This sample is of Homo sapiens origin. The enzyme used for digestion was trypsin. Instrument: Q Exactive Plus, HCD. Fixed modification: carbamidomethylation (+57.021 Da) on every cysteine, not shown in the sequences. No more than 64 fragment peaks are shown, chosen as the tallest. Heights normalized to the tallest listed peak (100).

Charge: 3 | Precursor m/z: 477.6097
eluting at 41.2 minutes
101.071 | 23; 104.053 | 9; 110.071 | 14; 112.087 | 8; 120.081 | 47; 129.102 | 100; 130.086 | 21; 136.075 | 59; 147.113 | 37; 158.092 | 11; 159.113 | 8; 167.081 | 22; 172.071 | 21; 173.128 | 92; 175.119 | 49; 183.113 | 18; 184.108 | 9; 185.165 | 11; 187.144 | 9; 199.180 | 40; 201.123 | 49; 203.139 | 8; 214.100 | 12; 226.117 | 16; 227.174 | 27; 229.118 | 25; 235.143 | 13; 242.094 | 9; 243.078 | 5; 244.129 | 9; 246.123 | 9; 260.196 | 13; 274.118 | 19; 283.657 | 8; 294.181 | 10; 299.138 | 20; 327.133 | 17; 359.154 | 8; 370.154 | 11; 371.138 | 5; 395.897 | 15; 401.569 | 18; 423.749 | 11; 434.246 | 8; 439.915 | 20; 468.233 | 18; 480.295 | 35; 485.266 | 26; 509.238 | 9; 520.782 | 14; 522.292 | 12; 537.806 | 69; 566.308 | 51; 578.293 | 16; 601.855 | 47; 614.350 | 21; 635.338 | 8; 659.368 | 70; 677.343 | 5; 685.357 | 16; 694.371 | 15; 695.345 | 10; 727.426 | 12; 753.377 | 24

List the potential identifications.
LDKDIVALMTRR, 0.99

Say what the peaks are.
659.368 [y11²⁺], 537.806 [y9²⁺], 201.123 [a2], 175.119 [y1], 601.855 [y10²⁺], 480.295 [y8²⁺], 229.118 [b2], 439.915 [y11³⁺], 401.569 [y10³⁺], 423.749 [y7²⁺], 158.092 [y1-NH3], 104.053 [immonium M], 112.087 [immonium R-NH3], 359.154 [internal-DKD]